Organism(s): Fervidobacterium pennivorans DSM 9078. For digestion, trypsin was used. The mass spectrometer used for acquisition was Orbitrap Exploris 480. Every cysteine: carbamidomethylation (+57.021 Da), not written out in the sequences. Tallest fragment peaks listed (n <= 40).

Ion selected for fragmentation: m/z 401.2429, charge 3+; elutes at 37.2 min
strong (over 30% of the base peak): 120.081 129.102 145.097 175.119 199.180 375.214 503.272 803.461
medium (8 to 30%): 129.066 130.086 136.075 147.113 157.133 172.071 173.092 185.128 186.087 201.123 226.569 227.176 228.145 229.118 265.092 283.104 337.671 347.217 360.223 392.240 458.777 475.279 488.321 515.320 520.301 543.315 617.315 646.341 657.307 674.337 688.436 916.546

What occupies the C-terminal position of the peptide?
K (lysine).

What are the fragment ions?
y1+ +K = 147.113, y3+ +VN = 360.223, y4+ +K = 488.321, y6+ +TV = 688.436, y7+ +D = 803.461, y8+ +I = 916.546, y8++ = 458.777, y9++ +L = 515.320, b2+ +TA = 173.092, y1-H2O+ = 129.102, y1-NH3+ = 130.086, a2+ = 145.097

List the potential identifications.
TALIDTVKVNK
ID confidence: 99%
Alternatives: none